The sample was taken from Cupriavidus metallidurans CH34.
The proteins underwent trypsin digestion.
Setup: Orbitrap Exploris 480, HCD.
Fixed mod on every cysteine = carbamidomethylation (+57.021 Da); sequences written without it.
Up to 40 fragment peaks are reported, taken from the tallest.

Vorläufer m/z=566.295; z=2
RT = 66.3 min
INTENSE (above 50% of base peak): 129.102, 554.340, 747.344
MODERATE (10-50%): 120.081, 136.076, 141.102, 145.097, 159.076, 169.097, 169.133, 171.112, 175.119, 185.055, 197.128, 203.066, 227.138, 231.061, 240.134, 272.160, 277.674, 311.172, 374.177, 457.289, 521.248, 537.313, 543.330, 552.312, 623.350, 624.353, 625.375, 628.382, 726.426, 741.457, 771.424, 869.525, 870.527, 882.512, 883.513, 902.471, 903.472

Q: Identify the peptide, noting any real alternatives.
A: SALLPEMASGR
Confidence: near certain, 99%

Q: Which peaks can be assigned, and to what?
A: y1 (175.119), y5 (521.248), y7 (747.344), y7(2+) (374.177), b2 (159.076), b3 (272.160)
Another precursor seems to contribute: KPVVGFIAGVTAPPGKR [z=3] - y4 (457.289), y5 (554.340), y6 (625.375), b6 (628.382), y7 (726.426), b9 (869.525), y9 (882.512)